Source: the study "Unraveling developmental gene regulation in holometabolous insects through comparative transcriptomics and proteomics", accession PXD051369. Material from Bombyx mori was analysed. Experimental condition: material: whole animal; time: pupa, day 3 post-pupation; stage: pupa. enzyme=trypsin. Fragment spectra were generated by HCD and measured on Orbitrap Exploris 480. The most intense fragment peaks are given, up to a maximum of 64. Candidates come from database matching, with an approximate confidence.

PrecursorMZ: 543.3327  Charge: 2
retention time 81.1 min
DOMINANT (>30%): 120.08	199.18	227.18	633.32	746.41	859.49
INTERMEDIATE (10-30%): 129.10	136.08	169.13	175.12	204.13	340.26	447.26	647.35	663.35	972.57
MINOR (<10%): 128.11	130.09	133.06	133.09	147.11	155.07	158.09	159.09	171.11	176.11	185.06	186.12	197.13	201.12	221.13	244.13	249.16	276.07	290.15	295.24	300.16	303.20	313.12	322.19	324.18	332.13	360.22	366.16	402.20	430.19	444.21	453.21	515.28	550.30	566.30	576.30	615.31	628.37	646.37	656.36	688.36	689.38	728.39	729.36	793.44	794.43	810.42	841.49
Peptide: ILLLGESGVGK - 0.99
Elemental formula: C49H88N12O15
Theoretical neutral mass: 1084.6492 Da
Matched intensity: 63%
Bonds covered: 10 of 10
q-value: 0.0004
Measured neutral mass: 1084.651 Da
Residues the ladder does not order: none
Peak assignments: 147.11 = y1 +K; 204.13 = y2 +G; 303.20 = y3 +V; 360.22 = y4 +G; 447.26 = y5 +S; 576.30 = y6 +E; 633.32 = y7 +G; 746.41 = y8 +L; 859.49 = y9 +L; 972.57 = y10 +L; 227.18 = b2 +IL; 340.26 = b3 +L; 129.10 = y1-H2O; 130.09 = y1-NH3; 186.12 = y2-H2O; 615.31 = y7-H2O; 728.39 = y8-H2O; 841.49 = y9-H2O; 199.18 = a2; 171.11 = int(LG); 244.13 = int(SGV); 300.16 = int(LGE)